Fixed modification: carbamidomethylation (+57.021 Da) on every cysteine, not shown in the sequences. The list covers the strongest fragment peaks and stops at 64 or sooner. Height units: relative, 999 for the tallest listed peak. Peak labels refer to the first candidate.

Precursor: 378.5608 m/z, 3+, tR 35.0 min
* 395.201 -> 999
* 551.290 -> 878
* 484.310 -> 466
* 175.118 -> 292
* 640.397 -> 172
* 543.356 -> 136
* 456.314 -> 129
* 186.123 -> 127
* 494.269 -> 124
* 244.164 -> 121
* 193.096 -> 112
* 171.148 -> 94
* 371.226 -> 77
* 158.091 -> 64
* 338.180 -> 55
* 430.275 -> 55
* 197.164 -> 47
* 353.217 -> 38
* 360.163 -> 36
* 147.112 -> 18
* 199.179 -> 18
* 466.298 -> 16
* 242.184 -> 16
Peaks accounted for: y1+ +R = 175.12, y2+ +Y = 338.18, y3+ +G = 395.20, y4+ +V = 494.27, y5+ +G = 551.29, b2+ +KL = 242.18, b3+ +E = 371.23, b4+ +I = 484.31, b6+ +VG = 640.40, y1-NH3+ = 158.09, b3-H2O+ = 353.22, b4-H2O+ = 466.30, a4+ = 456.31
Assignment: KLEIVGVGYR 0.99
Precursor mass error: +0.1 ppm
Share of listed intensity explained: 81%
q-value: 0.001

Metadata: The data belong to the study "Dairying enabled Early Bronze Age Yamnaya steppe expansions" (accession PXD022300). Sample conditions: organism: Homo sapiens; material: dental calculus (ancient). Digestion: trypsin. The experiment used Q Exactive HF as its mass spectrometer.